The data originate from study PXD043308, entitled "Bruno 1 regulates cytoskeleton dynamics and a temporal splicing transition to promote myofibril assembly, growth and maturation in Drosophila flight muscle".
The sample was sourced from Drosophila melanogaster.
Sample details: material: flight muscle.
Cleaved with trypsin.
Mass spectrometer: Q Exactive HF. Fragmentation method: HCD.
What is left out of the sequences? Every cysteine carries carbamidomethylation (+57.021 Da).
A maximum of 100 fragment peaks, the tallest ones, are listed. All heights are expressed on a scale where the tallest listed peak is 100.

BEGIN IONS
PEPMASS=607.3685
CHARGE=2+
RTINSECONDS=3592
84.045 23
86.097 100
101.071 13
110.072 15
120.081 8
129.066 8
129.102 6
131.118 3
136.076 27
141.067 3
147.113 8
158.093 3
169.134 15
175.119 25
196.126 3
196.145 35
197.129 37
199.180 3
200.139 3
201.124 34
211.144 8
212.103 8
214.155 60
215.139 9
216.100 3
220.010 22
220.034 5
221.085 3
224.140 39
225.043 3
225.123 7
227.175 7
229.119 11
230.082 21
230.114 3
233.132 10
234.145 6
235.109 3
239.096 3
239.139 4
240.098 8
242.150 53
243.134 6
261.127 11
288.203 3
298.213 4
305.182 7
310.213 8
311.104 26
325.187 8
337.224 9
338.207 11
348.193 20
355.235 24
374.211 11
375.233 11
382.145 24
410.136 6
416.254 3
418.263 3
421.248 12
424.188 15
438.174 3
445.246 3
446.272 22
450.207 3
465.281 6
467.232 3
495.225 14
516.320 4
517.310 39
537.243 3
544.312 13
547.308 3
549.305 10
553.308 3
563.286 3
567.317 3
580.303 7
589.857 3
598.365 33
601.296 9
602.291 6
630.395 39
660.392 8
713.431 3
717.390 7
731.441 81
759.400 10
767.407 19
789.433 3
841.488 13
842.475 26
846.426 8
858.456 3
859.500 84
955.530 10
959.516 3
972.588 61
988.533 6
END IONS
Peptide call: QLIQTLAASIR
Confidence in the match: firm, 99%
Molecular formula: C53H96N16O16
Calculated monoisotopic mass: 1212.7190 Da
Error: +2.8 ppm
Bond coverage: 9 of 10
Source protein: Flightin (fln, P35554)
Residues: 154-164
Neutral mass: 1212.722 Da
Residues the ladder does not order: Q1-L2
Ion assignments:
  84.045 immonium Q-NH3
  86.097 immonium L/I
  101.071 a1
  158.093 y1-NH3
  175.119 y1
  197.129 TL-H2O internal
  199.180 LI-CO internal
  201.124 SI internal
  212.103 QT-H2O internal
  214.155 a2
  215.139 TL internal
  224.140 b2-H2O
  225.123 b2-NH3
  227.175 LI internal
  230.114 QT internal
  242.150 b2
  288.203 y2
  337.224 b3-H2O
  338.207 b3-NH3
  355.235 b3
  375.233 y3
  421.248 y8-H2O(2+)
  446.272 y4
  465.281 b4-H2O
  517.310 y5
  567.317 b5-NH3
  598.365 precursor-H2O(2+)
  630.395 y6
  713.431 y7-H2O
  731.441 y7
  841.488 y8-H2O
  842.475 y8-NH3
  859.500 y8
  972.588 y9